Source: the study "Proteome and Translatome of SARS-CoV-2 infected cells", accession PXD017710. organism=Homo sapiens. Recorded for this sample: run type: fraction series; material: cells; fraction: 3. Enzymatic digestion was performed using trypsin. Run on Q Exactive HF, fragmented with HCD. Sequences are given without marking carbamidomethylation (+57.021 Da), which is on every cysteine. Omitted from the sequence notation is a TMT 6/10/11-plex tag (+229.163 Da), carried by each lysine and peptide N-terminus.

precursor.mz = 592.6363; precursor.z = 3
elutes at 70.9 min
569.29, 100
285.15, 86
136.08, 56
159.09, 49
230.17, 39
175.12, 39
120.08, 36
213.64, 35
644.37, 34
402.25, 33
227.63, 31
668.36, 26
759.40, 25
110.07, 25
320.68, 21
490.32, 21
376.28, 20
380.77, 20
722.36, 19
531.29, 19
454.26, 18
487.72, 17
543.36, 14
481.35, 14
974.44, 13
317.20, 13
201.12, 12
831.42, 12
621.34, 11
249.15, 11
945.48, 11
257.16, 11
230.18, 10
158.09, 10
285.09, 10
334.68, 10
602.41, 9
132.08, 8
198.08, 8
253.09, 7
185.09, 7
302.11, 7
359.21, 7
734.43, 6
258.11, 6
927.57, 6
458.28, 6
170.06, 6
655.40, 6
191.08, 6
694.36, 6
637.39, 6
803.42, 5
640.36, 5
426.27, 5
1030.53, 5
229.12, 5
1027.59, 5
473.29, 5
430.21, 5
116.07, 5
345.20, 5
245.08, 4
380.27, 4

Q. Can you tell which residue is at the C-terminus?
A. Arginine (R)

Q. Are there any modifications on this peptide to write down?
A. No.

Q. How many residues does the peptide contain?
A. Length: 13 residues.

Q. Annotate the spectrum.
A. 175.12 = y1; 402.25 = y4; 531.29 = y5; 644.37 = y6; 759.40 = y7; 945.48 = y8; 317.20 = b1; 454.26 = b2; 227.63 = b2(2+); 569.29 = b3; 285.15 = b3(2+); 668.36 = b4; 334.68 = b4(2+); 831.42 = b5; 158.09 = y1-17; 257.16 = y2-17; 426.27 = a2; 640.36 = a4; 803.42 = a5; 201.12 = int. DI-28; 229.12 = int. DI; 253.09 = int. HD; 258.11 = int. EGA; 302.11 = int. WD; 110.07 = immonium H; 136.08 = immonium Y; 159.09 = immonium W; 230.17 = cleaved tag

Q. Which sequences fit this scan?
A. SHDVYWDIEGAVR (confidence 0.99)

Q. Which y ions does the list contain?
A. y1, y4, y5, y6, y7 and y8.

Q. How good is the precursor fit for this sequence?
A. m/z calculated: 592.6353. Resulting error: +1.6 ppm.

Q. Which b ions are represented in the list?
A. b1, b2, b3, b4 and b5.

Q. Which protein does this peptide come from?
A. GPI-anchor transamidase component PIGS (PIGS, Q96S52), residues 240 to 252.